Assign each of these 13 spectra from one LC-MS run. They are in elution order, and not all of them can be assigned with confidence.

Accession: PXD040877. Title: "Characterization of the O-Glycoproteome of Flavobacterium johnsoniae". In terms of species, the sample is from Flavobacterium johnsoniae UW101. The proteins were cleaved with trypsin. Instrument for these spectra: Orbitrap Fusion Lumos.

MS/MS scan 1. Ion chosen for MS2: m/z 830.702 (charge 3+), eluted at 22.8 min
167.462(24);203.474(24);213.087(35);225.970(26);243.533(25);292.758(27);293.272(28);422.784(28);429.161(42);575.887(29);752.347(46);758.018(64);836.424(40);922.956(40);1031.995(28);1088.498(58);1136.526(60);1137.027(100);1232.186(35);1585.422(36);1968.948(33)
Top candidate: no reliable match

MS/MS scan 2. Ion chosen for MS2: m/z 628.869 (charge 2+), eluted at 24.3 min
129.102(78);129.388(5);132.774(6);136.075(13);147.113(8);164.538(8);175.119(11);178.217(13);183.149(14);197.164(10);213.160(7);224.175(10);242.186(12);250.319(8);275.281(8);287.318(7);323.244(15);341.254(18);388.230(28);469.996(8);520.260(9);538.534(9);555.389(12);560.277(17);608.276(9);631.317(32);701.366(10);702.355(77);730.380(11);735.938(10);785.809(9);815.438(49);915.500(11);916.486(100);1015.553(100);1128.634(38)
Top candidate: LKVNEDALAKR
Estimated probability: 0.55
Other possibilities: none found
Ions assigned: 175.119: y1, 224.175: b2-18, 242.186: b2, 323.244: b3-18, 341.254: b3, 916.486: y8, 1015.553: y9

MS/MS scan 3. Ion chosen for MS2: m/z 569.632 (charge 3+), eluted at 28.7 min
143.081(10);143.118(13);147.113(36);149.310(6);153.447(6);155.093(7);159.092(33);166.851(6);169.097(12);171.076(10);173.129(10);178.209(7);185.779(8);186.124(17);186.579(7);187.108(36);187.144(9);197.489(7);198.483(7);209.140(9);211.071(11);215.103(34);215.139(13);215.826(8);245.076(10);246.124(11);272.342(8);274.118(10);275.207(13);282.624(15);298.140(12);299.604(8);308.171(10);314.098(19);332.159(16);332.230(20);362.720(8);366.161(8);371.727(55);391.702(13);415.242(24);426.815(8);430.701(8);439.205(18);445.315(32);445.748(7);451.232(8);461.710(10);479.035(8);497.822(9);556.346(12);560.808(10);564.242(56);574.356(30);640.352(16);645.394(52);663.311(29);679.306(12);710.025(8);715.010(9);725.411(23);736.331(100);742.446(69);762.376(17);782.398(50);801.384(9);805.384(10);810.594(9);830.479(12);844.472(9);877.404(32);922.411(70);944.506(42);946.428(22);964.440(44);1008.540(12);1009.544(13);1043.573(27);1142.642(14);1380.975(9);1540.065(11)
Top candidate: unassigned

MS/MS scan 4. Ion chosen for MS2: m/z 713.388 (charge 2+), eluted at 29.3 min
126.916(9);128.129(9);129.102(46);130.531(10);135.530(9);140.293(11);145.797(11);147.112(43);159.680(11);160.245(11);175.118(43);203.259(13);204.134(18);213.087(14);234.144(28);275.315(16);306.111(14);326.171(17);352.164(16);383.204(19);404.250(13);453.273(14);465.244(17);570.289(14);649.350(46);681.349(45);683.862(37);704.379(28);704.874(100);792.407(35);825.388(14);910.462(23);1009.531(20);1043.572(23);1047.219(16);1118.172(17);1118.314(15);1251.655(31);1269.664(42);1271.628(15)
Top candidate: RPEGEVIEVIER
Estimated probability: 0.75
Other possibilities: none found
Ions assigned: 175.118: y1, 383.204: b3, 704.379: precursor-18^2, 704.874: precursor-17^2, 910.462: b8, 1009.531: b9, 1043.572: y9, 1251.655: b11, 1269.664: y11

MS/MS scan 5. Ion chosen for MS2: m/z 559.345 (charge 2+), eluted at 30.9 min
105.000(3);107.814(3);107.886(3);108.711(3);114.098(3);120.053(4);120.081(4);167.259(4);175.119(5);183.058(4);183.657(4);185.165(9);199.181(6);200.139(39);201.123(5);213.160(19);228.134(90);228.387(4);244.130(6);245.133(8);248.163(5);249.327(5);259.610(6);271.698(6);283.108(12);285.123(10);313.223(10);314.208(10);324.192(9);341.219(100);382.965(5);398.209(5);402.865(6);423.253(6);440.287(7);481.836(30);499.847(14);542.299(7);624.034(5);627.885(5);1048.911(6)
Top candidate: unassigned

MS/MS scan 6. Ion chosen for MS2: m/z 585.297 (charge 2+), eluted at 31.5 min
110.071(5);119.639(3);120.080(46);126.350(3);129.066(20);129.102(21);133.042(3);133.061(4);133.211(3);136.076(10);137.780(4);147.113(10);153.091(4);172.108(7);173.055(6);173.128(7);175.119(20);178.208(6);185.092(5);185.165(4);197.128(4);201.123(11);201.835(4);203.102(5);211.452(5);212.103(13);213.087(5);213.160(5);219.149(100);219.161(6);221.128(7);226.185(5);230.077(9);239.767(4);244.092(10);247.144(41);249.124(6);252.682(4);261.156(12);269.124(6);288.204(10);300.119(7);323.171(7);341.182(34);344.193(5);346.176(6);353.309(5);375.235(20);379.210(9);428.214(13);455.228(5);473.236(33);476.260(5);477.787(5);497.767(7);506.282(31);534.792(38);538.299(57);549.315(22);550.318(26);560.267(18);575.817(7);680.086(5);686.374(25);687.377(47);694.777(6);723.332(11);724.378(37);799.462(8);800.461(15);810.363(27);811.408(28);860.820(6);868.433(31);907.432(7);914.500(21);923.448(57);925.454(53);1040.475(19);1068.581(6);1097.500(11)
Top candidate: no peptide assigned

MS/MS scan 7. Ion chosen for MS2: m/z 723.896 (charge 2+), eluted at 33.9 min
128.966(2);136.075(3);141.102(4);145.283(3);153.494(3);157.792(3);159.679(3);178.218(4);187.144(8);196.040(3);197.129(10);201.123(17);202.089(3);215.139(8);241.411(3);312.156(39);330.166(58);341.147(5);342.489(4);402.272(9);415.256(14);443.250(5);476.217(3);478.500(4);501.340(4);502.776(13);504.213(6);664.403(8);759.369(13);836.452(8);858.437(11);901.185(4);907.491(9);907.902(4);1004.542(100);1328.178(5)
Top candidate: no reliable match

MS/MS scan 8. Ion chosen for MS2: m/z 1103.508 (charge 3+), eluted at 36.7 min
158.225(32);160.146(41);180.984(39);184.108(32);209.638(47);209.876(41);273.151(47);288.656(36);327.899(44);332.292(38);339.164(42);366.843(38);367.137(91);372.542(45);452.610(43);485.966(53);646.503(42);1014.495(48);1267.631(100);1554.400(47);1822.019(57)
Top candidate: not identified

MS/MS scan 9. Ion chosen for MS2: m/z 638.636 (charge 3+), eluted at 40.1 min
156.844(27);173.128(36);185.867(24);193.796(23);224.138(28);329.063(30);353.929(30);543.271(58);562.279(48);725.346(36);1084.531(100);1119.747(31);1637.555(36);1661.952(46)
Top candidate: ISM[Oxidation]FFTSPYVYHMFK
Estimated probability: 0.60
Other possibilities: none found
Ions assigned: 173.128: a2, 562.279: y4, 725.346: y5, 1084.531: y8

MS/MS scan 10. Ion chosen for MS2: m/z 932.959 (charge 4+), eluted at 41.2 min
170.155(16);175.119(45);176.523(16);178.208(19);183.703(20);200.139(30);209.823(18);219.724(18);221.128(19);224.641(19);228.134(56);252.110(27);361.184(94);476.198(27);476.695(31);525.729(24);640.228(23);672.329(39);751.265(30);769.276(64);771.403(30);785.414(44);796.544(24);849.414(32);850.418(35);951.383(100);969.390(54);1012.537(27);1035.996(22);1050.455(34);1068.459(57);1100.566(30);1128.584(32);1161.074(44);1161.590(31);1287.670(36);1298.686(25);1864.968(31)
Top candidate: unassigned
Several fragments fit a peptide of similar m/z: HNEDGSELSVLNLGPTHPATHGIFQNILLM[Oxidation]DGER, charge 4, m/z 932.71; its peaks: 175.119: y1, 252.110: b2, 361.184: y3, 640.228: b6, 769.276: b7, 849.414: y7, 969.390: b9, 1068.459: b10

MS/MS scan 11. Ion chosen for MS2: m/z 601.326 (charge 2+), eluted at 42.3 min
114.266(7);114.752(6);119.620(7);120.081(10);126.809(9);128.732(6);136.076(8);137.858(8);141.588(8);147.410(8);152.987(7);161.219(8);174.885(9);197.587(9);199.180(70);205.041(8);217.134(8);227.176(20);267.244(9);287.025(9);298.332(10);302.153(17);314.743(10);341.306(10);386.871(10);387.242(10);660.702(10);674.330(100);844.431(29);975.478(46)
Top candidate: no peptide assigned

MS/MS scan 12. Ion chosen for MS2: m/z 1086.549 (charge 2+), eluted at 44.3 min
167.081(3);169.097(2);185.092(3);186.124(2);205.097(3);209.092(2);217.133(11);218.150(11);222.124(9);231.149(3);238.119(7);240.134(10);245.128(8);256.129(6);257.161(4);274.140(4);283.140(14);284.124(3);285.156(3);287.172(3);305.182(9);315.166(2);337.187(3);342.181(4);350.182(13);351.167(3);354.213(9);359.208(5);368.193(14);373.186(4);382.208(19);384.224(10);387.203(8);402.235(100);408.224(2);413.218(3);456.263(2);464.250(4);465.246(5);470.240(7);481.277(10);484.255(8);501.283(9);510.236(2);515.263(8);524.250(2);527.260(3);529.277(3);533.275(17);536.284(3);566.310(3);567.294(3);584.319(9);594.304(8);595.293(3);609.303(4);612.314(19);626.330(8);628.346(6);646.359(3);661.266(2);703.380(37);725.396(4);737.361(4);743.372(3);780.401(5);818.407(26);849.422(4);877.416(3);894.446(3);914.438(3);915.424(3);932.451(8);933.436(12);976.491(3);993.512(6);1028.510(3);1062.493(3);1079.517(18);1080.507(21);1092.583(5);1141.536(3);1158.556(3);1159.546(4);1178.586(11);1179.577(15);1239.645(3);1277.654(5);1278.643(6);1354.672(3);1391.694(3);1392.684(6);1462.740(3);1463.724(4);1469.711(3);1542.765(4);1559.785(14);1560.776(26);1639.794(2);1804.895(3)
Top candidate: unidentified

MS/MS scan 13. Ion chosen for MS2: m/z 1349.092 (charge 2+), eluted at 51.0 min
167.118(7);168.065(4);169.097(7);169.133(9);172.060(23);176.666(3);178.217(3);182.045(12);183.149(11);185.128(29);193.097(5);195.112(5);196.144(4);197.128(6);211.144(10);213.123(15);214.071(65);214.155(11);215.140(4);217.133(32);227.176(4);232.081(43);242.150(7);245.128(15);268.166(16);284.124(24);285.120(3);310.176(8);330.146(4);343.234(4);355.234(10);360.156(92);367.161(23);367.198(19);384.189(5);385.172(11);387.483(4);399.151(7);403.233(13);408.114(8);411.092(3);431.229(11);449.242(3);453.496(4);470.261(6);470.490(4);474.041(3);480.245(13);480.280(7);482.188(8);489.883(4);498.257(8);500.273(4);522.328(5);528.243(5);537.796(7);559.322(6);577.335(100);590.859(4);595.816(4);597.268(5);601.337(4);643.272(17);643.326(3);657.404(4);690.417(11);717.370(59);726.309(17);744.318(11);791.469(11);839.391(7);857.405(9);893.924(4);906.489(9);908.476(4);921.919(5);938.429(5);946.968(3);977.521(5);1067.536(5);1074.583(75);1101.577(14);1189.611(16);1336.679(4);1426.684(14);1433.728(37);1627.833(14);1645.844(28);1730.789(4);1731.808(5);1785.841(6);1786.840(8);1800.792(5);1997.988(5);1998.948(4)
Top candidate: no peptide assigned